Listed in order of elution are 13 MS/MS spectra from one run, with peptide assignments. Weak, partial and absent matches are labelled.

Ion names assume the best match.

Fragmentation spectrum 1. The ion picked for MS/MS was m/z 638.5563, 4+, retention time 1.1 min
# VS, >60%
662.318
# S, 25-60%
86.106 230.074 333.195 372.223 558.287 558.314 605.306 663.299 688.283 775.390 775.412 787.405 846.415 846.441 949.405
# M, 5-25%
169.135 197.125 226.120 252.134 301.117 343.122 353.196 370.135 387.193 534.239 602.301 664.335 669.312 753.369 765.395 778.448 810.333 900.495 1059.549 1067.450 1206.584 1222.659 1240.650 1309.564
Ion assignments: y3 = 372.223 | b4 = 534.239 | y4 = 558.314 | b5-H2O = 663.299 | y6 = 787.405 | b6 = 810.333 | y7 = 900.495 | b8 = 1067.450 | b10 = 1309.564
Putative peptide: SLWM[Oxidation]FEEQIELASALTQWPQK
Confidence: 90%
Molecular formula: C117H175N27O35S | Monoisotopic mass: 2550.2465 Da | Share of listed intensity explained: 23% | Precursor neutral mass: 2550.196 Da

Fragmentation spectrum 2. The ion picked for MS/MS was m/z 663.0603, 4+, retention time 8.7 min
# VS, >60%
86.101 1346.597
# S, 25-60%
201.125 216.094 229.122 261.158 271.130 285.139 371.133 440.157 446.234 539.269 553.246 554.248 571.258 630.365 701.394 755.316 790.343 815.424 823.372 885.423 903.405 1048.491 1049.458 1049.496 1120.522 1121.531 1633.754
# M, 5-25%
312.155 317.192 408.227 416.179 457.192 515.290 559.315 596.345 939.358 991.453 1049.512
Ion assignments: y2 = 261.158 | y3 = 408.227 | internal HFM = 416.179 | y4 = 539.269 | b5-H2O = 571.258 | b7 = 790.343 | b8-H2O = 885.423 | y8 = 1049.496 | y9 = 1120.522 | b20^2+ = 1121.531 | y11-NH3 = 1346.597 | y14 = 1633.754
Putative peptide: EMQSLSNILNGVQDAPEHFMFNK
Confidence: 90%
Molecular formula: C115H177N31O37S2 | Monoisotopic mass: 2648.2363 Da | Share of listed intensity explained: 30% | Precursor neutral mass: 2648.212 Da

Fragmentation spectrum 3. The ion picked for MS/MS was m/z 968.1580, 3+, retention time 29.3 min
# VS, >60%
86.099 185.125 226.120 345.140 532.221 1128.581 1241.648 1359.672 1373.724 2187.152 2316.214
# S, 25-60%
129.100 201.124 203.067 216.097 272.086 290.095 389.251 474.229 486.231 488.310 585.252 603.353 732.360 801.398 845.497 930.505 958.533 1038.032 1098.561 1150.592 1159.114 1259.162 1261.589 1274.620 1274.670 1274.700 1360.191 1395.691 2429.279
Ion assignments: L/I immonium = 86.099 | b2 = 185.125 | internal SQE = 345.140 | y3 = 389.251 | y4 = 488.310 | y5 = 603.353 | b21^2+ = 1150.592 | y11 = 1274.670 | y24^2+ = 1359.672 | y12 = 1373.724 | y19 = 2187.152 | y20 = 2316.214 | y21 = 2429.279
Putative peptide: IASDSLEISQEIDKVSNDILEDVNKK
Confidence: 90%
Molecular formula: C123H208N32O48 | Monoisotopic mass: 2901.4819 Da | Share of listed intensity explained: 39% | Precursor neutral mass: 2901.452 Da

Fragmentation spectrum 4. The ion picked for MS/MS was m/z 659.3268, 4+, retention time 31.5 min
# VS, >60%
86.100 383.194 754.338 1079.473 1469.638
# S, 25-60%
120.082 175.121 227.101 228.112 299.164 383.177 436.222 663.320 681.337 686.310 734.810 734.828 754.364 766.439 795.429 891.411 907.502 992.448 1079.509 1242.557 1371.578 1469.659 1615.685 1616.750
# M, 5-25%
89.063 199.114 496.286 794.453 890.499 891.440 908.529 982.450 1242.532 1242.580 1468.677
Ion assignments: F immonium = 120.082 | y1 = 175.121 | y11^2+ = 686.310 | y12^2+ = 734.828 | y6 = 754.364 | y7 = 891.411 | y8 = 992.448 | y9 = 1079.509 | y10 = 1242.557 | y11 = 1371.578 | y12 = 1468.677
Putative peptide: [Gln->pyro-Glu]-QGLP[Oxidation]GLDLIIFPEYSTHGIMYDR
Confidence: 80%
Precursor neutral mass: 2633.278 Da

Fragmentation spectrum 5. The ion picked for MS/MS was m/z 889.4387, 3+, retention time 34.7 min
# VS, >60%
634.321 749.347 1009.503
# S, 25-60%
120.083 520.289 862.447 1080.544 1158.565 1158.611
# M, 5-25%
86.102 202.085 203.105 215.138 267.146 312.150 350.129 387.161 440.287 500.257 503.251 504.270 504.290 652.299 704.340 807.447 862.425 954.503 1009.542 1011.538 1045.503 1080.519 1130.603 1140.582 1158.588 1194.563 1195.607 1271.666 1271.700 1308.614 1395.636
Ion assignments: F immonium = 120.083 | a2 = 215.138 | b3-H2O = 312.150 | internal SNNA = 387.161 | y4-NH3 = 503.251 | y4 = 520.289 | y5 = 634.321 | y6 = 749.347 | b8 = 807.447 | y7 = 862.447 | b9 = 954.503 | y8 = 1009.503 | b10 = 1011.538 | y9 = 1080.544 | b11-H2O = 1140.582 | b11 = 1158.588 | b12 = 1271.666 | y11 = 1308.614
Putative peptide: IESLGHGLFGFISNNAFLDNPTFR
Confidence: 99%
Molecular formula: C123H180N32O35 | Monoisotopic mass: 2665.3289 Da | Share of listed intensity explained: 63% | Precursor neutral mass: 2665.294 Da

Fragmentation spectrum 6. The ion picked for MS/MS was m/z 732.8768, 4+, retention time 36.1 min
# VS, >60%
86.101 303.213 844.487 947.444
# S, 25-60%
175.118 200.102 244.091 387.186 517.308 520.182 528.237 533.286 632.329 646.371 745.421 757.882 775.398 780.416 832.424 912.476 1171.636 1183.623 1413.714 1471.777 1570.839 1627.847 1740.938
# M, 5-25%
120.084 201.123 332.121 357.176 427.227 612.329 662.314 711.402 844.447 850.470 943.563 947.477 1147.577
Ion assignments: F immonium = 120.084 | y1 = 175.118 | b2 = 200.102 | internal SL = 201.123 | y2 = 303.213 | internal VNNV = 427.227 | y4 = 517.308 | y5 = 632.329 | b6 = 662.314 | y6 = 745.421 | b7 = 775.398 | b8 = 832.424 | y7 = 844.487 | y8 = 943.563 | y10 = 1171.636 | y13 = 1471.777 | y14 = 1570.839
Putative peptide: AQFDSLIGNANNLVSNVNNVVLDVDKR
Confidence: 99%
Molecular formula: C125H206N38O43 | Monoisotopic mass: 2927.5101 Da | Share of listed intensity explained: 46% | Precursor neutral mass: 2927.478 Da
Likely also present: IALQNAVSVSSLLLTTEATVHEIKEEK, 4+, precursor 731.64. Ions: y7 = 912.476 | y10 = 1183.623 | y12 = 1413.714 | y14 = 1627.847 | y15 = 1740.938

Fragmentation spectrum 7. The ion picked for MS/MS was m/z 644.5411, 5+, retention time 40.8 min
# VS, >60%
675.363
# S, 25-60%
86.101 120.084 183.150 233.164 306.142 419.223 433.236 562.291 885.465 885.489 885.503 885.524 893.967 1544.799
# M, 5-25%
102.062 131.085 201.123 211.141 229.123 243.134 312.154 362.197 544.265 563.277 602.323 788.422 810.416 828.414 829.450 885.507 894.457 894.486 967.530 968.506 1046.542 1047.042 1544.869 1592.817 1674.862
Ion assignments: b3 = 306.142 | y3 = 362.197 | b4 = 419.223 | y4 = 433.236 | y5-H2O = 544.265 | y5 = 562.291 | y6 = 675.363 | y8 = 885.503 | b19^2+ = 1046.542 | b19^2+ M+1 = 1047.042
Putative peptide: SAFLEPISVHFHIGSQLLDLEPIIEASQK
Confidence: 90%
Molecular formula: C148H232N36O44 | Monoisotopic mass: 3217.7023 Da | Share of listed intensity explained: 34% | Precursor neutral mass: 3217.669 Da

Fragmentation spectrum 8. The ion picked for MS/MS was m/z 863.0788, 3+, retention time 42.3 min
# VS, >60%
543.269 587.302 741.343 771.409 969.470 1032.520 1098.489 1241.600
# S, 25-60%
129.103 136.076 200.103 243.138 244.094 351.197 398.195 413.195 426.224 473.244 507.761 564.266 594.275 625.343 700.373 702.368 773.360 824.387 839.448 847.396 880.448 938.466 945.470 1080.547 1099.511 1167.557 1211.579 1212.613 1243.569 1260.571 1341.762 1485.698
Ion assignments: y1-H2O = 129.103 | b2 = 200.103 | b9-H2O^2+ = 507.761 | b10-H2O^2+ = 543.269 | b5 = 587.302 | y6 = 741.343 | y8 = 969.470 | b9 = 1032.520 | y9 = 1098.489 | y10 = 1211.579 | b12-NH3 = 1260.571
Putative peptide: AQLHHAIM[Oxidation]NASSVIEEVFNDFAK
Confidence: 90%
Molecular formula: C114H175N31O36S | Monoisotopic mass: 2586.2537 Da | Share of listed intensity explained: 38% | Precursor neutral mass: 2586.215 Da

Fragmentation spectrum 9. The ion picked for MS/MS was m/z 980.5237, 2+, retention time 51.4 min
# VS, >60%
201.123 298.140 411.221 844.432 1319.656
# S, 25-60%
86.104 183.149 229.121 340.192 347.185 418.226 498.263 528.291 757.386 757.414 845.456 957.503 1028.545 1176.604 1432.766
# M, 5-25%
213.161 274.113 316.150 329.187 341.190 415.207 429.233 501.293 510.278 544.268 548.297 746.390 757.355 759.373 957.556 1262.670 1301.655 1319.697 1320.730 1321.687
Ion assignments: a2 = 201.123 | internal IV = 213.161 | b2 = 229.121 | b3-H2O = 298.140 | b3 = 316.150 | y3-H2O = 329.187 | b4-H2O = 411.221 | y4 = 418.226 | b4 = 429.233 | y7 = 757.414 | y8 = 844.432 | y10 = 1028.545 | y12 = 1262.670 | y13-H2O = 1301.655 | y13 = 1319.697 | y14 = 1432.766
Putative peptide: DLSIVLGSFAISPIEAAEK
Confidence: 99%
Molecular formula: C89H146N20O29 | Monoisotopic mass: 1959.0565 Da | Share of listed intensity explained: 52% | Precursor neutral mass: 1959.033 Da

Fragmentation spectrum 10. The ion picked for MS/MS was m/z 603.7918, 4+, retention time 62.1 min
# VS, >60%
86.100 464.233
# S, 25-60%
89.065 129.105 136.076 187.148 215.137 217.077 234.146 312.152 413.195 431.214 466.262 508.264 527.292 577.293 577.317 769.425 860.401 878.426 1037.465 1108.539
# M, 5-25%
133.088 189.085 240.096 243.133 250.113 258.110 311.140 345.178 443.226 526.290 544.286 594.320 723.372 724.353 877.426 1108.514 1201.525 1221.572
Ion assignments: Y immonium = 136.076 | a2 = 189.085 | y2 = 234.146 | b3-H2O = 312.152 | y3-H2O = 345.178 | b4-H2O = 413.195 | b4 = 431.214 | y4 = 464.233 | b5-H2O = 526.290 | y5 = 577.317 | y8-NH3 = 860.401 | y8 = 877.426 | y9 = 1037.465
Putative peptide: DTITLLEQAINYC[Carbamidomethyl]DNAITESK
Confidence: 45%
Other candidates: DTLTLLEQAINYC[Carbamidomethyl]DNAITESK, 45%
Precursor neutral mass: 2411.138 Da

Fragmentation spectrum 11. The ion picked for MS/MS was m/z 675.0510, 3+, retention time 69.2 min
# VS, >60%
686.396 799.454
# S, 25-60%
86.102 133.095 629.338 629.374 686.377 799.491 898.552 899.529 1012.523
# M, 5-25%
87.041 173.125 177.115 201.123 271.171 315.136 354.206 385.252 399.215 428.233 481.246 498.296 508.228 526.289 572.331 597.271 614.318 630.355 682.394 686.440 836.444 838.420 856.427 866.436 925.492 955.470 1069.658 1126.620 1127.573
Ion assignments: b2 = 201.123 | y2-NH3 = 271.171 | y4-NH3 = 498.296 | b6 = 614.318 | y6 = 629.374 | y7 = 686.396 | y8 = 799.491 | b8-H2O = 838.420 | b8 = 856.427 | y9 = 898.552 | b10 = 1012.523
Putative peptide: SLVENAIEVGIVIGGGNIIR
Confidence: 90%
Molecular formula: C89H155N25O28 | Monoisotopic mass: 2022.1473 Da | Share of listed intensity explained: 35% | Precursor neutral mass: 2022.131 Da

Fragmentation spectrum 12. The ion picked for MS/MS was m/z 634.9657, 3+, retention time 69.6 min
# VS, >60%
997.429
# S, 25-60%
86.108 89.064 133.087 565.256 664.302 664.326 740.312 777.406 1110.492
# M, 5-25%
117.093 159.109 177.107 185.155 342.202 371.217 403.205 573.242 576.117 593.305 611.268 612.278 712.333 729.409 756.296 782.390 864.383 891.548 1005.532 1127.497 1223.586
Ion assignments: y5 = 565.256 | y6 = 664.326 | y7 = 777.406 | y9 = 1005.532
Putative peptide: HM[Oxidation]GWVEAADLIVSAMEK
Confidence: 85%
Molecular formula: C83H131N21O26S2 | Monoisotopic mass: 1901.9016 Da | Share of listed intensity explained: 20% | Precursor neutral mass: 1901.875 Da

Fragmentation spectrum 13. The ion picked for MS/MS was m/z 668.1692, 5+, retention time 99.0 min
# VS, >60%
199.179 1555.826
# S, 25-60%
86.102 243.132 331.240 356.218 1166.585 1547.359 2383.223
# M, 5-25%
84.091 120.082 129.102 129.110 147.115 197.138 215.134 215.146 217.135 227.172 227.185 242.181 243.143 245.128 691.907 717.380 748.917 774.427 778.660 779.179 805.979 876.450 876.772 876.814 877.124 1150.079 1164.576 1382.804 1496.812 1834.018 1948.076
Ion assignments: F immonium = 120.082 | y1-H2O = 129.102 | y1 = 147.115 | a2 = 199.179 | internal PF-CO = 217.135 | b2 = 227.172 | internal LE = 243.132 | internal PF = 245.128 | y3 = 331.240 | b3 = 356.218 | y12^2+ = 691.907 | y13^2+ = 748.917 | y23^3+ = 876.450 | y12 = 1382.804 | y27-NH3^2+ = 1547.359 | y27^2+ = 1555.826 | y16 = 1834.018 | y21 = 2383.223
Putative peptide: LLELLKPFSFSDLSHLNPTQLDRLLDALK
Confidence: 90%
Molecular formula: C154H250N38O44 | Monoisotopic mass: 3335.8493 Da | Share of listed intensity explained: 58% | Precursor neutral mass: 3335.810 Da

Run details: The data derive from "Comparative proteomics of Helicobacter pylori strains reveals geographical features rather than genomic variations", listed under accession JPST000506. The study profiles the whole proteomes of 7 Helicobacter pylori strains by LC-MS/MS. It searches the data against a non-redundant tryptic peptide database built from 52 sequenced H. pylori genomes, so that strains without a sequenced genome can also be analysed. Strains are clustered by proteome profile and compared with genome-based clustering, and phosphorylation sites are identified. The sample: organism: Helicobacter pylori. Digestion was done with trypsin.